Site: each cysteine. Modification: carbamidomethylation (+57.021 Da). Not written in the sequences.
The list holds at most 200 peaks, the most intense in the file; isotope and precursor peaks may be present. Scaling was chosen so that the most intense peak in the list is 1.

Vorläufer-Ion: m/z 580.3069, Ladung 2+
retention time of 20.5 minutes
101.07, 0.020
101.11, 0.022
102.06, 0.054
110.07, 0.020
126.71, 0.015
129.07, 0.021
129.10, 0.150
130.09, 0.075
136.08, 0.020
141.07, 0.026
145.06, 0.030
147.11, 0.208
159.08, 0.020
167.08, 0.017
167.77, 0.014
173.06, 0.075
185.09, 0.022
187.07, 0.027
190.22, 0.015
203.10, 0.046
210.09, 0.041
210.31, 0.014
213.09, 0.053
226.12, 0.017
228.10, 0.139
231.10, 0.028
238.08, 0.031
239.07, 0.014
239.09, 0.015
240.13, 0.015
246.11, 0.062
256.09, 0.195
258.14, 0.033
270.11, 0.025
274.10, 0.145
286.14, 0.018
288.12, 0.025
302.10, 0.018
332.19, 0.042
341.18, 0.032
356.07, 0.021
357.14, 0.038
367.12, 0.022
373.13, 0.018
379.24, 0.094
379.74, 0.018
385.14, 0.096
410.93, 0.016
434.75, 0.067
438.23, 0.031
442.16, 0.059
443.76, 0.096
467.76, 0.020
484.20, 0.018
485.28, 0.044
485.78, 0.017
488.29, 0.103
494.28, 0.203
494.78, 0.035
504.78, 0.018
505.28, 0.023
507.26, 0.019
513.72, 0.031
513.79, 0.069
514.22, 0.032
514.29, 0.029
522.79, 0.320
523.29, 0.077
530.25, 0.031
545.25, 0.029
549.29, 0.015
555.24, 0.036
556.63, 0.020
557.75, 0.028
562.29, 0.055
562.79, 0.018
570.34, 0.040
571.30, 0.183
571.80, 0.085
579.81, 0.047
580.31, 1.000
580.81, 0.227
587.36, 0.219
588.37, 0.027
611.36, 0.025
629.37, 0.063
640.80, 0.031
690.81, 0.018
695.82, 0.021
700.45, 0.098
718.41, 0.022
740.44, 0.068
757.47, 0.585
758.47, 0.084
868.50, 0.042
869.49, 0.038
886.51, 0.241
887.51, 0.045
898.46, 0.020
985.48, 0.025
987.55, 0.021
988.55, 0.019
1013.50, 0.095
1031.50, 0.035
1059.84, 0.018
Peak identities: 147.11: y1 +K | 332.19: y3 +GQ | 488.29: y4 +R | 587.36: y5 +V | 700.45: y6 +L | 757.47: y7 +G | 379.24: y7++ | 886.51: y8 +E | 443.76: y8++ | 987.55: y9 +T | 494.28: y9++ | 522.79: y10++ +G | 173.06: b2 +DG | 274.10: b3 +T | 1013.50: b10 | 129.10: y1-H2O | 130.09: y1-NH3 | 258.14: y2-NH3 | 570.34: y5-NH3 | 740.44: y7-NH3 | 868.50: y8-H2O | 869.49: y8-NH3 | 434.75: y8-H2O++ | 485.28: y9-H2O++ | 513.79: y10-H2O++ | 256.09: b3-H2O | 385.14: b4-H2O | 442.16: b5-H2O | 555.24: b6-H2O | 145.06: a2 | 246.11: a3 | 571.30: p-H2O++ | 580.31: p++ | 141.07: GT-H2O internal | 159.08: GT internal | 187.07: EG internal | 203.10: TE-CO internal | 213.09: TE-H2O internal | 231.10: TE internal | 270.11: GTE-H2O internal | 288.12: GTE internal | 101.07: imm. Q | 101.11: imm. K | 102.06: imm. E | 379.74: y7++ isotope | 485.78: y9-H2O++ isotope | 494.78: y9++ isotope | 514.29: y10-H2O++ isotope | 523.29: y10++ isotope | 571.80: p-H2O++ isotope | 580.81: p++ isotope | 588.37: y5 isotope | 758.47: y7 isotope | 887.51: y8 isotope | 988.55: y9 isotope
Proposed sequence: DGTEGLVRGQK
Posterior probability: 0.99
Modified residues: none | Chemical formula: C47H82N16O18 | Precursor error: -0.0 ppm | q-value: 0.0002 | Taxon: Homo sapiens | Measured neutral mass: 1158.599 Da

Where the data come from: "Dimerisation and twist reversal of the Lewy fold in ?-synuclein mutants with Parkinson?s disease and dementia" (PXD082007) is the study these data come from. This one is from Homo sapiens. Recorded for this sample: material: brain; extract: sarkosyl-insoluble fraction; method: label-free LC-MS/MS, Q Exactive Plus. The digestion used trypsin. The spectra were recorded with HCD fragmentation.